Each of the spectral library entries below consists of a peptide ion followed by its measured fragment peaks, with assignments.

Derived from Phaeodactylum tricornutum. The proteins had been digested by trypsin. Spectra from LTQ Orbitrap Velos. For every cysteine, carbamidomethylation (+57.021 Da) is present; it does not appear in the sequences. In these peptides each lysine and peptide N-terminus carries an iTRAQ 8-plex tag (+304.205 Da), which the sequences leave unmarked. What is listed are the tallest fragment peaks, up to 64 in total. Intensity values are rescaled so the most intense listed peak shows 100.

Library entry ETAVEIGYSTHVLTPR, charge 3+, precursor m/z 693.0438
101.071	10	?
102.055	23	imm. E
110.071	45	imm. H
136.076	60	imm. Y
143.102	9	?
145.107	9	?
147.110	9	?
161.111	8	?
169.133	8	?
175.119	27	y1
201.183	23	?
203.184	12	?
205.191	9	?
219.194	27	?
221.193	10	?
223.200	10	?
229.117	9	internal-VE
255.144	9	y2-NH3
272.172	19	y2
294.667	11	?
305.209	21	?
353.206	14	y6-NH3++
361.720	25	y6++
373.219	45	y3
405.723	8	?
417.725	11	?
418.292	20	?
434.250	26	b1
451.315	33	?
455.762	15	y8++
476.278	10	?
486.303	43	y4
508.337	10	?
535.300	17	b2
560.780	9	?
565.799	11	y10++
575.340	13	?
585.371	50	y5
595.290	10	?
606.336	71	b3
621.313	79	?
622.345	15	y11++
655.406	9	?
661.370	11	?
672.045	39	?
687.373	11	prec-NH3+++
705.406	61	b4
722.428	31	y6
803.441	23	?
821.456	17	?
823.478	28	y7
834.447	100	b5
853.456	16	?
887.965	8	?
901.497	14	?
910.509	43	y8
947.534	16	b6
1004.555	46	b7
1073.574	17	y9
1130.595	65	y10
1167.627	9	b8
1243.683	18	y11
1337.693	11	b10-H2O
1372.728	13	y12
Conf.: 99%

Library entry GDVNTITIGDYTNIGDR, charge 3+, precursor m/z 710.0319
136.076	15	imm. Y
175.119	29	y1
187.144	29	internal-TI-CO
201.182	7	?
215.139	13	internal-TI
216.098	7	internal-NT
219.195	7	?
286.141	4	internal-IGD
345.684	8	?
346.193	4	?
347.166	15	y3
362.233	5	b1
373.207	6	?
373.709	7	?
374.196	4	?
382.217	4	?
387.208	28	?
388.218	4	?
396.212	31	?
429.751	10	?
430.246	7	?
437.174	4	?
443.759	4	?
451.314	9	?
460.252	9	y4
477.258	46	b2
485.271	5	?
485.764	9	?
494.271	9	?
503.276	15	?
503.780	17	?
549.338	4	?
557.257	5	y5-NH3
574.293	12	y5
575.288	4	?
576.326	41	b3
675.339	21	y6
690.369	51	b4
692.365	5	?
747.400	7	?
748.384	6	?
763.423	8	a5
764.417	6	?
773.405	39	b5-H2O
791.416	66	b5
838.404	35	y7
877.515	5	?
886.488	9	b6-H2O
904.497	15	b6
953.433	17	y8
954.439	22	?
987.538	28	b7-H2O
989.514	5	?
992.440	8	y9-H2O
993.426	6	y9-NH3
1005.549	12	b7
1010.451	89	y9
1011.455	100	y9 M+1
1105.528	4	y10-H2O
1123.538	19	y10
1124.540	30	?
1224.586	42	y11
1225.585	61	y11 M+1
1338.664	5	?
Conf.: 99%

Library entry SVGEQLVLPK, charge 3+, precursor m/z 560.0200
110.071	8	?
136.076	28	?
157.097	7	?
161.111	25	?
162.094	22	?
219.194	11	?
221.195	9	?
274.688	32	y2++
305.209	12	whole tag
368.218	7	?
398.208	15	?
403.219	16	?
422.248	7	?
425.221	13	?
450.313	7	?
451.315	100	y1
459.762	41	?
462.261	69	?
498.757	6	?
506.752	8	?
509.294	18	?
515.826	8	?
537.849	9	?
537.989	10	?
538.292	7	?
539.309	9	?
547.307	6	?
547.375	9	?
548.368	80	y2
552.363	10	?
552.960	8	?
553.305	11	?
554.023	8	?
554.789	8	?
555.301	8	?
564.401	21	?
592.314	8	?
598.348	23	?
607.408	7	?
622.347	13	?
640.358	20	?
661.457	12	y3
665.450	11	?
676.427	21	?
680.910	9	?
693.436	6	?
720.376	7	?
735.423	7	?
745.424	7	?
753.441	41	?
755.378	16	?
756.387	17	?
760.511	7	?
787.975	7	?
805.433	24	b5
819.449	10	?
843.481	12	?
918.516	27	b6
923.514	20	?
932.525	7	?
965.531	15	?
966.517	10	?
1017.583	17	b7
1130.669	8	b8
Conf.: 98%